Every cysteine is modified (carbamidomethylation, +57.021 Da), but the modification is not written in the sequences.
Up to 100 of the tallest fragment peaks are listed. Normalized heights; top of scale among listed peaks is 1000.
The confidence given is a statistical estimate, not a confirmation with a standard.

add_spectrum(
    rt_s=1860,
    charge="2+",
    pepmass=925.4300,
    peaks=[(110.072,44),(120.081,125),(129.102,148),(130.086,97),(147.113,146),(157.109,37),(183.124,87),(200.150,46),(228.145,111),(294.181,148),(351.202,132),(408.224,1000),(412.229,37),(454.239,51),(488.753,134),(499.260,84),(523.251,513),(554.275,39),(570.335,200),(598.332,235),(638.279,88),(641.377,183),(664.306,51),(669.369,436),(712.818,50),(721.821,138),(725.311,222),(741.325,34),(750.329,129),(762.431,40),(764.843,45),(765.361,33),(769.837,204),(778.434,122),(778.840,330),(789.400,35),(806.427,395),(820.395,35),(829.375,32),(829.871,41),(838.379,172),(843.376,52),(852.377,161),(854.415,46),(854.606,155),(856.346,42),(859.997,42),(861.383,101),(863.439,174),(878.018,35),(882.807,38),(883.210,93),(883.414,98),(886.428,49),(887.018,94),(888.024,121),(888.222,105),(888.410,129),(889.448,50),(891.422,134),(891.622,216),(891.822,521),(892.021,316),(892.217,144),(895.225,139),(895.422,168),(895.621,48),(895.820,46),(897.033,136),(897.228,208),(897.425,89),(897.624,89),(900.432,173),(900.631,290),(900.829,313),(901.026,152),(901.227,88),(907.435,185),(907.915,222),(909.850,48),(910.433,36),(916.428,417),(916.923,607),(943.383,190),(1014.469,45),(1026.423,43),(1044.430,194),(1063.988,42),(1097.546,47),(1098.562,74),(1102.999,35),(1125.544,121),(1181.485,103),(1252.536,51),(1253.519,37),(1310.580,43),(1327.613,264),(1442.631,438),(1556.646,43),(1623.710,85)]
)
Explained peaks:
y4+	408.224
precursor-NH3++	916.923
y5+	523.251
b14+	1442.631
b7+	669.369
precursor-H2O++	916.428
b8+	806.427
b16++	778.840
b13+	1327.613
b6+	598.332
y7+	725.311
b16-H2O++	769.837
a6+	570.335
y10+	1044.430
y9+	943.383
a7+	641.377
y17-H2O++	838.379
b17++	852.377
y1-H2O+	129.102
y2+	294.181
y1+	147.113
b14++	721.821
b10-H2O++	488.753
y3+	351.202
b15++	750.329
Imm-F	120.081
a8+	778.434
b11+	1125.544
b2+	228.145
y11+	1181.485
y1-NH3+	130.086
y6+	638.279
b5+	499.260
b17-H2O++	843.376
b13++	664.306
b9++	454.239
y12+	1252.536
b14-H2O++	712.818
a11+	1097.546
a2+	200.150
Imm-H	110.072
y10-H2O+	1026.423
b13-NH3+	1310.580
y8+	856.346
b11-H2O++	554.275
b4+	412.229
b8-NH3+	789.400
b15-H2O++	741.325
Proposed peptides: {"RAPSSVAHTSMSDN(deam)GGFK": 0.99}
Elemental formula: C76H120N24O28S
Calculated monoisotopic mass: 1848.8425 Da
Error: +1.6 ppm
Cleavages seen: 15 of 17
Protein's organism: Homo sapiens
Observed mass: 1848.845 Da
Order not shown by the fragments: R1-A2, P3-S4

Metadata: The sample was taken from Homo sapiens. Peptides were produced with trypsin as the protease. The data were collected using HCD fragmentation.